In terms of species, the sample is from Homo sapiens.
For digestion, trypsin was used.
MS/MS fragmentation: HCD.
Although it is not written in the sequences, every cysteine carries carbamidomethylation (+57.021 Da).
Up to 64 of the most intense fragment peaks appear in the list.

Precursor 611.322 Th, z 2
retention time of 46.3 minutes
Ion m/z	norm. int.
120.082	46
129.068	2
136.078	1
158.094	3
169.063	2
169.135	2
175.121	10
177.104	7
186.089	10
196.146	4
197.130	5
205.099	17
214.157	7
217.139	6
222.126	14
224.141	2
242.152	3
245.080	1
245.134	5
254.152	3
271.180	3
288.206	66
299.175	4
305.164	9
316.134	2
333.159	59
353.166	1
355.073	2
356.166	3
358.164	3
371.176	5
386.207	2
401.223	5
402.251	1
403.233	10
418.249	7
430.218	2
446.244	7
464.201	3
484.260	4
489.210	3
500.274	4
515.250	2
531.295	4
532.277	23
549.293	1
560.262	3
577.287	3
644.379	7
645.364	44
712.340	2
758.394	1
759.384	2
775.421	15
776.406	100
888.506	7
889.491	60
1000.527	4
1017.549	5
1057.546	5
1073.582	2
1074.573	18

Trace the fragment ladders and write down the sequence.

From precursor m/z 611.322 and charge 2+, the neutral mass comes to 1220.629 Da.

y-ion ladder, read starting at the C-terminus, from H2O plus a proton (19.018):
y1 175.121: +156.103 = R
y2 288.206: +113.085 = L/I
y3 403.233: +115.027 = possibly D
y4 532.277: +129.044 = E
y5 645.364: +113.087 = L/I
y6 776.406: +131.042 = M
y7 889.491: +113.085 = L/I
y8 1017.549: +128.058 = Q
y9 1074.573: +57.024 = G
Remainder from the last y ion to MH+: 147.06 = F

b series, read from the N-terminus, starting from a proton (1.007):
b2 205.099: +204.092 = a gap consistent with F + G
b3 333.159: +128.060 = Q
b4 446.244: +113.085 = L/I
b5 577.287: +131.043 = M

Together the steps give FGQLMLE[115.027 Da]LR, with each open stretch written as its mass. Each L may be isoleucine.

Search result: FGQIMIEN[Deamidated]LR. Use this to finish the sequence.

115.027 = N[Deamidated] (calculated 115.027)
Whole peptide: calculated 1220.622 Da, measured 1220.629.

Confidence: almost certain, 99%
What each peak is: y1 (175.12), y2 (288.21), y3 (403.23), y4 (532.28), y5 (645.36), y6 (776.41), y7 (889.49), y8 (1017.55), y9 (1074.57), b2 (205.10), b3 (333.16), b4 (446.24), b5 (577.29), y1-NH3 (158.09), y2-NH3 (271.18), y3-NH3 (386.21), y4-NH3 (515.25), y6-H2O (758.39), y6-NH3 (759.38), y8-NH3 (1000.53), y8-H2O^2 (500.27), y9-NH3 (1057.55), b3-NH3 (316.13), b5-NH3 (560.26), a2 (177.10), a3 (305.16), a4 (418.25), a5 (549.29), int. GQ (186.09), int. QI-CO (214.16), int. IM-CO (217.14), int. QI (242.15), int. EN[Deamidated] (245.08), int. IM (245.13), int. GQI (299.18), int. IEN[Deamidated] (358.16), int. GQIM (430.22), int. MIEN[Deamidated] (489.21), immonium F (120.08)